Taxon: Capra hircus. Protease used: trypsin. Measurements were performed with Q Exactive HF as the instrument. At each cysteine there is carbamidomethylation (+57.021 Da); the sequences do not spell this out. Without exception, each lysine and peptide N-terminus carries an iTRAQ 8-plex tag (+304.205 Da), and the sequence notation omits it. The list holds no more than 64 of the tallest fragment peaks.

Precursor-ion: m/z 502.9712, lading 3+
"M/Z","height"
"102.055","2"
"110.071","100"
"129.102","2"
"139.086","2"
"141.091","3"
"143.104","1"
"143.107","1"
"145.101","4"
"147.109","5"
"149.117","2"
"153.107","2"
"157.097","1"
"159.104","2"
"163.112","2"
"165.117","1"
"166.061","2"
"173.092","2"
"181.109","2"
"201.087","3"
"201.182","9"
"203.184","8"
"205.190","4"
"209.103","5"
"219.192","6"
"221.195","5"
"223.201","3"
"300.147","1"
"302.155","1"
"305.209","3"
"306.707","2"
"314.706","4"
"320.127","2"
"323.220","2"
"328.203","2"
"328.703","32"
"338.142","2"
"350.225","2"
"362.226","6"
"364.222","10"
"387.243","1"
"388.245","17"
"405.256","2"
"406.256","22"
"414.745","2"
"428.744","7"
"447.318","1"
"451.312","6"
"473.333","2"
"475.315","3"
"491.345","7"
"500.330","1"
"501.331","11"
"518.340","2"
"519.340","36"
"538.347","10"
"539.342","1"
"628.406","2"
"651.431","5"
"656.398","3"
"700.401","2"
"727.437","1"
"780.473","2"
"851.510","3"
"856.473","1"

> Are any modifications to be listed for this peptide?
No, none to report.

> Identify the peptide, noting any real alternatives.
1. TIHAELSK (almost certain, 99%)

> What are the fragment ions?
y1 +K (451.312); y2 +S (538.347); y3 +L (651.431); y4 +E (780.473); y5 +A (851.510); b1 +T (406.256); b2 +I (519.340); b3 +H (656.398); b3^2 (328.703); b4 +A (727.437); b4^2 (364.222); b5 +E (856.473); b5^2 (428.744); b2-H2O (501.331); a2 (491.345); a3 (628.406); internal AE-CO (173.092); internal HA-CO (181.109); internal AE (201.087); internal HA (209.103); internal HAE (338.142); immonium E (102.055); immonium H (110.071); whole tag (305.209)

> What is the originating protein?
peptidylprolyl isomerase (A0A8C2NNV3), residues 385 to 392; number of other genes with the same peptide: 6.

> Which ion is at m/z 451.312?
m/z 451.312 is assigned as y1, that is, the last residue (K), charge 1+.